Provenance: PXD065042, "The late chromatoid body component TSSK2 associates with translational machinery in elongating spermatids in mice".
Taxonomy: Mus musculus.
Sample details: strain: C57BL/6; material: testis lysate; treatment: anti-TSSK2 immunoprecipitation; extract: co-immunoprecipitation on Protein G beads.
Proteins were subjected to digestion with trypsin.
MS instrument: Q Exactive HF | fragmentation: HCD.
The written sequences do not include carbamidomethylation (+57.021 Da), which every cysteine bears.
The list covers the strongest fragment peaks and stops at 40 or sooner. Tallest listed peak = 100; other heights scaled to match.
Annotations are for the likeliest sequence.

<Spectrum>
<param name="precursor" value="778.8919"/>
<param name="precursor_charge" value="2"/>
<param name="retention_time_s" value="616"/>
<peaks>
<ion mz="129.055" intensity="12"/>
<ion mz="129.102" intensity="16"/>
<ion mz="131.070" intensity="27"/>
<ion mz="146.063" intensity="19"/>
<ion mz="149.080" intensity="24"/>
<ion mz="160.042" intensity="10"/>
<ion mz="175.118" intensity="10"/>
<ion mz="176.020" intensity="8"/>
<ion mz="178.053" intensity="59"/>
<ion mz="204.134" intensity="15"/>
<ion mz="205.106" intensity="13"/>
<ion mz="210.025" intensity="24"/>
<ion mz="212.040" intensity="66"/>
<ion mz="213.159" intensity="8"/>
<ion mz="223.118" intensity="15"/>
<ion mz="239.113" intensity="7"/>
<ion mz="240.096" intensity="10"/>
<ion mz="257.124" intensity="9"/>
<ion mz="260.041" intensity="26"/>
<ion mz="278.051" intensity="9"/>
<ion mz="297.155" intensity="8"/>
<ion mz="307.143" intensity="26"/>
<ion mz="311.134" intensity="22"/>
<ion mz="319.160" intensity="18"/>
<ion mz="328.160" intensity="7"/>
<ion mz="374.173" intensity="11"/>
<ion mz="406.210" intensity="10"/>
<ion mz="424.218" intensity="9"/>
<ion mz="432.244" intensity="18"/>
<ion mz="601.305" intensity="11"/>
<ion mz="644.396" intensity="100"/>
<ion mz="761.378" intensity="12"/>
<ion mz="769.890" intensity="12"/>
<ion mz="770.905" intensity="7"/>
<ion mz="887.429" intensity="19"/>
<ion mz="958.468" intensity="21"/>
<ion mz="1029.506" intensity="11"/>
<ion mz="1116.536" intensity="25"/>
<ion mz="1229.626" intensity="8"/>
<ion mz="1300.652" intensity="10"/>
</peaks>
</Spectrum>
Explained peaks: 175.118 is y1, 601.305 is y6, 887.429 is y9, 958.468 is y10, 1029.506 is y11, 1116.536 is y12, 1229.626 is y13, 1300.652 is y14, 257.124 is b2, 328.160 is b3, 239.113 is b2-H2O, 240.096 is b2-NH3, 311.134 is b3-NH3, 424.218 is b4-NH3, 769.890 is precursor-H2O++
Leading candidate: QQALSAAGTQGPANSR
Confidence: 0.99
PTMs: none; Calculated mass: 1555.7703 Da; Mass error: -0.7 ppm; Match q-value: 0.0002; Taxon: Mus musculus; Residues the ladder does not order: G8-Q10, G11-S15